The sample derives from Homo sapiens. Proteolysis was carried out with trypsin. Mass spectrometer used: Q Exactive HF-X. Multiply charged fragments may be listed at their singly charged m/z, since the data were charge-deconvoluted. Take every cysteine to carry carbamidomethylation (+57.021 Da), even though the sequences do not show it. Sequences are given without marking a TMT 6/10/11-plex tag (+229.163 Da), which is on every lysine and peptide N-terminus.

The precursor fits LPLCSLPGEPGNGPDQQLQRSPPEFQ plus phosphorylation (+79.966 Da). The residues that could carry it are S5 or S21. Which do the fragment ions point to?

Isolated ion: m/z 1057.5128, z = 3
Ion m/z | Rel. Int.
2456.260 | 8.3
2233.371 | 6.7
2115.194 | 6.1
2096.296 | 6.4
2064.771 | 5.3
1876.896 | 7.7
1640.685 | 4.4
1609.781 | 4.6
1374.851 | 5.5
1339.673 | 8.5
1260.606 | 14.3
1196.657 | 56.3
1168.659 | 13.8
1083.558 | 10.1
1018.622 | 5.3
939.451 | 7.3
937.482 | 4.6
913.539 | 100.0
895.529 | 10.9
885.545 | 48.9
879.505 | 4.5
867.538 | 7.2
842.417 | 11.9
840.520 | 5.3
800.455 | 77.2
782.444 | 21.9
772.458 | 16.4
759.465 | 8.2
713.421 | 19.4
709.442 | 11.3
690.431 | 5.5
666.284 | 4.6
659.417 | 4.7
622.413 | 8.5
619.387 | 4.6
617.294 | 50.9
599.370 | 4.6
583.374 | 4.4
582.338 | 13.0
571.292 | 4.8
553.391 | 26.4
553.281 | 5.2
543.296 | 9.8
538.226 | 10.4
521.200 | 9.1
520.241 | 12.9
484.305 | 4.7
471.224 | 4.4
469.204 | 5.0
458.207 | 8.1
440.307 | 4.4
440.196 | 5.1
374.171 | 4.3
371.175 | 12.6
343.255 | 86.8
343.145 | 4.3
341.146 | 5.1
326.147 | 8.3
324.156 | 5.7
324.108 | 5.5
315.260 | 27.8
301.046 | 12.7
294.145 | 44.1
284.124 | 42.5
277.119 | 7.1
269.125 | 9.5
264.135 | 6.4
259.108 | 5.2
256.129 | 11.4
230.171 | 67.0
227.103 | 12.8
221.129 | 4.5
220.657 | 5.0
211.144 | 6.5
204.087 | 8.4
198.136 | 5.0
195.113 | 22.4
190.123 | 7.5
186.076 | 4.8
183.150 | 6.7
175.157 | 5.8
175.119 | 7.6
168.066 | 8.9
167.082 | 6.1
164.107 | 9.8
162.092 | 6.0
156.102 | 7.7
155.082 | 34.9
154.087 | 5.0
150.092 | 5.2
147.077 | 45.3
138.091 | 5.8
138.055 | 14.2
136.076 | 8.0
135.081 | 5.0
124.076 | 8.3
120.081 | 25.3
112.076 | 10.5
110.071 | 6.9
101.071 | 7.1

LPLCSLPGEPGNGPDQQLQRS(ph)PPEFQ, modified at S21. b5 at 800.455, b6 at 913.539 and b9 at 1196.657 can be explained by S21 but not by S5.

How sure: 99%
Peak assignments: 147.077: y1, 294.145: y2, 520.241: y4, 617.294: y5, 343.255: b1, 440.307: b2, 553.391: b3, 713.421: b4, 800.455: b5, 913.539: b6, 1196.657: b9, 277.119: y2-17, 842.417: y7-98, 1083.558: y9-98, 1339.673: y11-98, 1876.896: y17-98, 782.444: b5-18, 895.529: b6-18, 2456.260: b21-98, 315.260: a1, 772.458: a5, 885.545: a6, 1168.659: a9, 155.082: internal PG, 183.150: internal PL-28, 195.113: internal PP, 211.144: internal PL, 227.103: internal EP, 269.125: internal PGN, 284.124: internal PGE, 324.108: internal RS(ph), 324.156: internal PPE, 326.147: internal PGNG, 341.146: internal PDQ, 371.175: internal PLC, 374.171: internal PEF, 458.207: internal PLCS, 469.204: internal PDQQ, 471.224: internal PPEF, 538.226: internal PGNGPD, 571.292: internal PLCSL, 101.071: imm(Q), 120.081: imm(F), 230.171: tag ion